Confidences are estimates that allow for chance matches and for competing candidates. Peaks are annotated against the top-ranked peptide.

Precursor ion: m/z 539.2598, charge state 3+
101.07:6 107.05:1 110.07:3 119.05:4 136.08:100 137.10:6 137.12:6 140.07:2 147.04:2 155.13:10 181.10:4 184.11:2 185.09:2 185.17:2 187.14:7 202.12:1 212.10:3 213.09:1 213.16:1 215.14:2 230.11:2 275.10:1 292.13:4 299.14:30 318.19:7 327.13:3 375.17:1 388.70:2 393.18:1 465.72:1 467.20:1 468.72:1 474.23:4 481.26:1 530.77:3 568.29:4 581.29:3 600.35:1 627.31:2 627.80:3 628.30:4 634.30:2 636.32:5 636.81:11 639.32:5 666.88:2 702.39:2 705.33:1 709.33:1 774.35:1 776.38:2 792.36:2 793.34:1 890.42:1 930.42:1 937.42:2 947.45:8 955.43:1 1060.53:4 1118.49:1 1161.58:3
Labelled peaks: Imm-Q 101.07; Imm-H 110.07; Imm-Y 136.08; y(1)-H2O 137.12; y(1) 155.13; int. TI-CO 187.14; int. QT-CO 202.12; int. QT-H2O 212.10; int. TI 215.14; int. QT 230.11; int. YQ 292.13; a(2) 299.14; y(2) 318.19; b(2) 327.13; int. YQT-H2O 375.17; y(6)++ 388.70; int. YQT 393.18; y(8)-NH3++ 465.72; y(8)++ 474.23; y(3) 481.26; y(9)++ 530.77; y(4) 568.29; y(10)++ 581.29; y(11)-H2O++ 636.32; y(11)-NH3++ 636.81; y(5) 639.32; y(6) 776.38; y(7) 890.42; y(8)-NH3 930.42; y(8) 947.45; y(9) 1060.53; b(10)-NH3 1118.49; y(10) 1161.58
Putative IDs:
#1 YYQTIGNHASYYK(+8): 99%
Formula: C69[13C]6H102N16[15N]2O22 | Calculated monoisotopic mass: 1614.7558 Da | Intensity explained: 82% | Bonds covered: 11 of 12 | Protein: 26S proteasome non-ATPase regulatory subunit 13 (PSMD13, Q9UNM6) | Residues the ladder does not order: none

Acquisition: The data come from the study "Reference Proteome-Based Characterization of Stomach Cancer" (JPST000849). Sample from Homo sapiens. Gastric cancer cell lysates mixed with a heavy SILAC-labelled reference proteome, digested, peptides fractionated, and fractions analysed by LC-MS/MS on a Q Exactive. Sample details: strain: SNU-1; material: cells; health: stomach cancer; fraction: fraction 7. Proteins were digested with trypsin. Peptides were fragmented with HCD and the spectra were recorded on Q Exactive.